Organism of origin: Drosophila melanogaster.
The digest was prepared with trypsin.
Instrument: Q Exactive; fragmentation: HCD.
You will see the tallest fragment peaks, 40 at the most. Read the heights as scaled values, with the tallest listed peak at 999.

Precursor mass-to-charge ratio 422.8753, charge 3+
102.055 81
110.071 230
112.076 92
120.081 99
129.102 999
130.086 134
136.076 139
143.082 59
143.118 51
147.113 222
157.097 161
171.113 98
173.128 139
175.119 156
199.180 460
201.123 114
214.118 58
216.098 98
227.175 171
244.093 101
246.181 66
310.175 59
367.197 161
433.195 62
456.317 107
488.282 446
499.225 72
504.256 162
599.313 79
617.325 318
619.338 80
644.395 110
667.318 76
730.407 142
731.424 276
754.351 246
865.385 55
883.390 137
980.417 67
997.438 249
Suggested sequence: IGVNESYHGYK (confidence 99%)
PTMs: none; Bonds covered: 9 of 10; Organism: Drosophila melanogaster
Labelled peaks: E immonium at 102.06, H immonium at 110.07, y1-H2O at 129.10, y1-NH3 at 130.09, Y immonium at 136.08, a2 at 143.12, y1 at 147.11, b2 at 171.11, y2 at 310.18, y3 at 367.20, y7-H2O++ at 433.20, y8++ at 499.23, y4 at 504.26, y5 at 667.32, y6 at 754.35, y7-H2O at 865.39, y7 at 883.39, y8-NH3 at 980.42, y8 at 997.44